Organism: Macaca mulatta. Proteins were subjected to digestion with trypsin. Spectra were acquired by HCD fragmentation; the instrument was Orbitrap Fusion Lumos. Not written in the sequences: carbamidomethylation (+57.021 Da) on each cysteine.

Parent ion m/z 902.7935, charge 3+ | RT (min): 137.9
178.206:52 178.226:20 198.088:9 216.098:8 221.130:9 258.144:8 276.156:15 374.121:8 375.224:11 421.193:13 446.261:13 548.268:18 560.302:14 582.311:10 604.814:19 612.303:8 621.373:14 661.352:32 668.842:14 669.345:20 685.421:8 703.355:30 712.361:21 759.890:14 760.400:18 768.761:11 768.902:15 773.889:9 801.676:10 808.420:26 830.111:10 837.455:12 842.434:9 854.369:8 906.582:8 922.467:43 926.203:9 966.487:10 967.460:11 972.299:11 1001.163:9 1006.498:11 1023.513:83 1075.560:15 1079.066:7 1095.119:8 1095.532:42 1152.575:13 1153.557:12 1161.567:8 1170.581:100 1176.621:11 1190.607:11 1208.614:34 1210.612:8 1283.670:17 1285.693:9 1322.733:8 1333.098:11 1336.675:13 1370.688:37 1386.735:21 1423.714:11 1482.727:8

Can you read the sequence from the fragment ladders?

Since the precursor at m/z 902.7935 has charge 3+, its neutral mass is 2705.359 Da.

y series, read from the C-terminus, starting from water plus a proton (19.018):
y2 276.156: +257.138 = a gap consistent with E + K, or R + T
y3 375.224: +99.068 = V
y4 446.261: +71.037 = A
y5 560.302: +114.041 = N
y6 661.352: +101.050 = T
y7 808.420: +147.068 = F
y8 922.467: +114.047 = N
y9 1023.513: +101.046 = T
y10 1170.581: +147.068 = F
y11 1283.670: +113.089 = L/I
y12 1370.688: +87.018 = S
From the final y ion to the full peptide (MH+): 1335.68 = an unresolved gap

b series, reading in from the N-terminus, initial value a proton (1.007):
b? 621.373: +620.366 = an unresolved gap
b? 837.455: +216.082 = a gap consistent with D + T, or E + S
b? 966.487: +129.032 = E
b? 1095.532: +129.045 = E
b? 1208.614: +113.082 = L/I
b? 1336.675: +128.061 = Q
b? 1423.714: +87.039 = S

From these steps alone: <gap 620.366><gap 216.082>EELQSLFTNFTNAV<gap 257.138>. L = Leu or Ile.

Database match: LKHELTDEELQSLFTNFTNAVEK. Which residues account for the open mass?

LKHEL weighs 620.365, for the gap of 620.366.
TD weighs 216.075, for the gap of 216.082.
EK weighs 257.138, for the gap of 257.138.
Whole peptide: calculated 2705.355 Da, measured 2705.359.

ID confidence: 99%
Interpreted peaks: 198.088 (internal QS-H2O); 216.098 (internal QS); 258.144 (y2-H2O); 276.156 (y2); 374.121 (internal DEE); 375.224 (y3); 446.261 (y4); 548.268 (b9^2); 560.302 (y5); 604.814 (b10^2); 621.373 (b5); 661.352 (y6); 668.842 (b11^2); 669.345 (b11^2 iso1); 703.355 (b12-H2O^2); 712.361 (b12^2); 759.890 (b13-H2O^2); 768.902 (b13^2); 808.420 (y7); 837.455 (b7); 842.434 (b14^2); 922.467 (y8); 966.487 (b8); 1006.498 (y9-NH3); 1023.513 (y9); 1095.532 (b9); 1152.575 (y10-H2O); 1153.557 (y10-NH3); 1170.581 (y10); 1190.607 (b10-H2O); 1208.614 (b10); 1283.670 (y11); 1336.675 (b11); 1370.688 (y12); 1423.714 (b12)